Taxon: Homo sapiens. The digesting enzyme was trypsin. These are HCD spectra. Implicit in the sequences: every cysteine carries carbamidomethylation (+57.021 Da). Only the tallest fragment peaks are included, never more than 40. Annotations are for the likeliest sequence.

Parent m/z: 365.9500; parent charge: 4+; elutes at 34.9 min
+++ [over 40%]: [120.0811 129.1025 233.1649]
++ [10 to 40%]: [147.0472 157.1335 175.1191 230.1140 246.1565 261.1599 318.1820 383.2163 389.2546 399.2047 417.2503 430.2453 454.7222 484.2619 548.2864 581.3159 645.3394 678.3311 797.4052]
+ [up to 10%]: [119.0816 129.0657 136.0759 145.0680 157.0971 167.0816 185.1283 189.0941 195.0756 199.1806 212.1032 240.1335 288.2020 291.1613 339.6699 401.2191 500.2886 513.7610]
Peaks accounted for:
mz,ion
175.1191,y(1) +R
246.1565,y(2) +A
383.2163,y(3) +H
484.2619,y(4) +T
581.3159,y(5) +P
291.1613,y(5)(2+)
261.1599,b(2) +FL
318.1820,b(3) +G
417.2503,b(4) +V
797.4052,y(7)-H2O
399.2047,y(7)-H2O(2+)
513.7610,y(9)-H2O(2+)
500.2886,b(5)-H2O
233.1649,a(2)
389.2546,a(4)
129.1025,int GV-CO
157.0971,int GV
212.1032,int TQ-H2O
230.1140,int TQ
120.0811,immonium F
Leading candidate: FLGVTQFSPTHAR (prob. 90%)
Elemental formula: C67H101N19O18 | Precursor mass error: +9.4 ppm | Matched intensity: 70% | Backbone bonds with an ion: 8 of 12 | Taxon: Homo sapiens | Neutral mass: 1459.771 Da